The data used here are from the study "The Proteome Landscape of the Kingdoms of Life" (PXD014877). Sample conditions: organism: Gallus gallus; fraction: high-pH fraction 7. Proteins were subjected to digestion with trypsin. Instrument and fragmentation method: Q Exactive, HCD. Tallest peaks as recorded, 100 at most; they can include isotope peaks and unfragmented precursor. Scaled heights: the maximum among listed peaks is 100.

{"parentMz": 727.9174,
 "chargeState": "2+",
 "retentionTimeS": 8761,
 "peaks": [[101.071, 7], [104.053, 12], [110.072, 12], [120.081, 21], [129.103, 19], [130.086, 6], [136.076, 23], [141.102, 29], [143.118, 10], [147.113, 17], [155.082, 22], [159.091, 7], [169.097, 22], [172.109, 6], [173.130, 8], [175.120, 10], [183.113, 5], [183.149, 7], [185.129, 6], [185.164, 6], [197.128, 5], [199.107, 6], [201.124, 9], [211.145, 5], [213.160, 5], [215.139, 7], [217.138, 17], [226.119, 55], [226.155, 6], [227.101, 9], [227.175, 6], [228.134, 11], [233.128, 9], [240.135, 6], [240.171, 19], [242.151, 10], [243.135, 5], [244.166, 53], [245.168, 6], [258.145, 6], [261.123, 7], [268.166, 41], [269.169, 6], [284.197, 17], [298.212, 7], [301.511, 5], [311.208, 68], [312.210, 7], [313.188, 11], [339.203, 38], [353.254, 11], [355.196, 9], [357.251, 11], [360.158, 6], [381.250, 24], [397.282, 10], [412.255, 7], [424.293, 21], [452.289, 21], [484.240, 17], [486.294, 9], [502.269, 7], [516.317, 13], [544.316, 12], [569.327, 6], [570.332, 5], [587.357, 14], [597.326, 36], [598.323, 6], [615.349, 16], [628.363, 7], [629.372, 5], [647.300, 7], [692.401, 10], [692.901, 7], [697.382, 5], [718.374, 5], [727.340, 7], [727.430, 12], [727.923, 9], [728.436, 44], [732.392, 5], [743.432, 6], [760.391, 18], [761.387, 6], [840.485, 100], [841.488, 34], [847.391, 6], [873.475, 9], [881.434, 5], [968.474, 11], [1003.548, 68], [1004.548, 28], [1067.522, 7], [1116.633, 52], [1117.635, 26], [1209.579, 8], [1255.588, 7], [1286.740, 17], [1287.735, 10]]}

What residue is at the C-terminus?
It is lysine (K).

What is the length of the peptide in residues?
Number of residues: 14.

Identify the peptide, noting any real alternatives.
{"APGILYPSAVELPK": "99%"}

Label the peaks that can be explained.
147.113  y1
244.166  y2
357.251  y3
486.294  y4
743.432  y7
840.485  y8
1003.548  y9
1116.633  y10
1286.740  y12
692.401  y13^2
169.097  b2
226.119  b3
339.203  b4
452.289  b5
615.349  b6
129.103  y1-H2O
130.086  y1-NH3
226.155  y2-H2O
141.102  a2
311.208  a4
424.293  a5
587.357  a6
727.923  p^2
155.082  int. PG
183.149  int. LP-CO
211.145  int. LP
215.139  int. EL-CO
227.175  int. IL
233.128  int. YP-CO
240.135  int. SAV-H2O
243.135  int. EL
258.145  int. SAV
261.123  int. YP
268.166  int. PGI
284.197  int. GIL
355.196  int. PSAV
381.250  int. PGIL
484.240  int. PSAVE
544.316  int. PGILY
597.326  int. PSAVEL
136.076  imm Y
245.168  y2+i
269.169  int. PGI+i
312.210  a4+i
692.901  y13^2+i
841.488  y8+i
1004.548  y9+i
1117.635  y10+i
1287.735  y12+i